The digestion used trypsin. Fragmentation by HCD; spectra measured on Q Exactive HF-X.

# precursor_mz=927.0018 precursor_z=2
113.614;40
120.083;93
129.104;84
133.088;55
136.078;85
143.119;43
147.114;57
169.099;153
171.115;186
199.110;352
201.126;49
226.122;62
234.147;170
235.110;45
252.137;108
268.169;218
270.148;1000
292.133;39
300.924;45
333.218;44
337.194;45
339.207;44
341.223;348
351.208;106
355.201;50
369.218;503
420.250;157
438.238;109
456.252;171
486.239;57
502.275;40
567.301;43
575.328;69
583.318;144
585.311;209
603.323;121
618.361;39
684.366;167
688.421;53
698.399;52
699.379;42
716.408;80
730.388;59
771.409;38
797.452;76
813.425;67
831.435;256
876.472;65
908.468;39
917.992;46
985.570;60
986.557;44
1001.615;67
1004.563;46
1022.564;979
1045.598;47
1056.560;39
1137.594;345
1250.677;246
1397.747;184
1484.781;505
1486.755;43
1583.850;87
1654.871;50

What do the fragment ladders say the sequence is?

Precursor m/z 927.0018, charge 2+, neutral mass 1851.989 Da.

y series, read from the C-terminus, starting from water plus a proton (19.018):
y1 147.114: +128.096 = K
y2 234.147: +87.033 = S
y3 333.218: +99.071 = V
y4 420.250: +87.032 = S
y5 583.318: +163.068 = Y
y6 684.366: +101.048 = T
y7 797.452: +113.086 = L/I
y9 1022.564: +225.112 = a mass that would fit P + Q
y10 1137.594: +115.030 = D
y11 1250.677: +113.083 = L/I
y12 1397.747: +147.070 = F
y13 1484.781: +87.034 = S
y14 1583.850: +99.069 = V
MH+ minus the last y ion: 269.15 = a stretch that the mass alone does not identify

b ions: N-terminus first, starting mass one proton (1.007):
b2 199.110: +198.103 = a mass that would fit P + T
b3 270.148: +71.038 = A
b4 369.218: +99.070 = V
b5 456.252: +87.034 = S
b6 603.323: +147.071 = F
b7 716.408: +113.085 = L/I
b8 831.435: +115.027 = D

Putting the steps together: [198.103]AVSFLD[225.112]LTYSVSK. This is not a full sequence. I and L are not distinguished.

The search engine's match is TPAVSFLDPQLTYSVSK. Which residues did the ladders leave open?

TP accounts for the 198.103 gap (calc. 198.100).
PQ accounts for the 225.112 gap (calc. 225.111).
Peptide mass: 1851.962 Da (calculated).

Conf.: very high, 99%
Peaks accounted for: {"120.083": "imm(F)", "129.104": "y1-H2O", "136.078": "imm(Y)", "147.114": "y1", "169.099": "internal-PA", "171.115": "a2", "199.110": "b2", "226.122": "internal-PQ", "234.147": "y2", "235.110": "internal-SF", "252.137": "b3-H2O", "268.169": "internal-PAV", "270.148": "b3", "333.218": "y3", "339.207": "internal-PQL", "341.223": "a4", "351.208": "b4-H2O", "355.201": "internal-PAVS", "369.218": "b4", "420.250": "y4", "438.238": "b5-H2O", "456.252": "b5", "502.275": "internal-PAVSF", "575.328": "a6", "583.318": "y5", "585.311": "b6-H2O", "603.323": "b6", "684.366": "y6", "698.399": "b7-H2O", "699.379": "y12(2+)", "716.408": "b7", "797.452": "y7", "813.425": "b8-H2O", "831.435": "b8", "876.472": "y16(2+)", "917.992": "p-H2O(2+)", "1022.564": "y9", "1137.594": "y10", "1250.677": "y11", "1397.747": "y12", "1484.781": "y13", "1583.850": "y14"}